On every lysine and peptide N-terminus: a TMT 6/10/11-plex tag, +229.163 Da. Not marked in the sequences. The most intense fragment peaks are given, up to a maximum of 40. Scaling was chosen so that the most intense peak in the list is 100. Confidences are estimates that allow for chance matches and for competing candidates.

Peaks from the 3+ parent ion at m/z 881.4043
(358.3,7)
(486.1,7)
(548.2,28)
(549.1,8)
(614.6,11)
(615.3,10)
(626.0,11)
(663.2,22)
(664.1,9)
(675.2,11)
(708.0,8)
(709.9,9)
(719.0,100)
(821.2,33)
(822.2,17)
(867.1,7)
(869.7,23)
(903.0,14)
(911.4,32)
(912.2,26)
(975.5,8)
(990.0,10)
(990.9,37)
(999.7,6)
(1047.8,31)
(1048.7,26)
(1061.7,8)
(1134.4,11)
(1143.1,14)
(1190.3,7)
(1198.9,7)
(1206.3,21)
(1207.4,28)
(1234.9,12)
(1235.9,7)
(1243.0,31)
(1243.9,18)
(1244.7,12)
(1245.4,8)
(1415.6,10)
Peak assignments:
548.2 y(3)
549.1 y(3) iso1
614.6 y(8) 2+
663.2 y(4)
664.1 y(4) iso1
708.0 b(11) 2+
709.9 y(10)-H2O 2+
719.0 y(10) 2+
821.2 b(5)
822.2 b(5) iso1
911.4 y(14) 2+
990.9 b(15) 2+
1047.8 b(16) 2+
1061.7 y(17) 2+
1143.1 y(18) 2+
1206.3 b(9)
1245.4 b(10)-H2O
Possible sequences:
1. QYANDNGVDGEWTYDDATK plus a sodium ion in place of a proton (+21.982 Da), site not determined: tentative

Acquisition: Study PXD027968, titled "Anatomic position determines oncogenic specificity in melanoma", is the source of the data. The sample derives from Homo sapiens. Conditions of this sample: strain: WM3918; material: melanoma cells; genotype: CRKL overexpression; extract: anti-V5 immunoprecipitation; multiplexed groups: V5-tagged CRKL bait (6 replicates) and untagged CRKL control (5 replicates). Cleavage enzyme: trypsin. Mass spectrometer: Orbitrap Fusion Lumos. Fragmentation method: CID. Fragment tolerance: 0.5 m/z.